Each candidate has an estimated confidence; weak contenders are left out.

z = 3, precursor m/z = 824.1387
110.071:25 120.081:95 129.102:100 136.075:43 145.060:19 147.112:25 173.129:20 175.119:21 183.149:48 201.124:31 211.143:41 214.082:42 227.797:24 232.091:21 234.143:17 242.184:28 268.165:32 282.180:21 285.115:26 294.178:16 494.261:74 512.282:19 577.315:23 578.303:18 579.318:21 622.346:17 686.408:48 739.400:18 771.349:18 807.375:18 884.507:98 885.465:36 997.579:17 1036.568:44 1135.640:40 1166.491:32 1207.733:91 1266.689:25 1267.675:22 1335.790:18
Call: SGSAFC(cam)LVSILKPLLPTPDLTLK
Reliability: 90%
Other possibilities: none found
Chemical formula: C114H192N26O32S
Theoretical neutral mass: 2469.3917 Da
Mass error: +1.1 ppm
Share of listed intensity explained: 44%
Cleavages seen: 7 of 22
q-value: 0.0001
Source protein: Protein FAM117B (Fam117b, Q3U3E2)
Neutral mass: 2469.394 Da
Stretches of unproven order: S1-G2, A4-K12, P13-L14, P16-T17, P18-L22
Peak assignments: y1+ = 147.112; y6+ = 686.408; y8+ = 884.507; y9+ = 997.579; y11+ = 1207.733; b2+ = 145.060; b3+ = 232.091; y1-H2O+ = 129.102; y2-H2O+ = 242.184; b3-H2O+ = 214.082; b4-H2O+ = 285.115; immonium F = 120.081

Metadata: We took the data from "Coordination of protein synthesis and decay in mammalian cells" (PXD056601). This sample is of Mus musculus origin. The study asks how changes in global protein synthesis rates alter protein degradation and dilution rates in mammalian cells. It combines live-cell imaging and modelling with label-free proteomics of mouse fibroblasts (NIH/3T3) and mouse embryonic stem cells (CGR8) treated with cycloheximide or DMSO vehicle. The proteins had been digested by trypsin. MS instrument: Orbitrap Exploris 480 | fragmentation: HCD.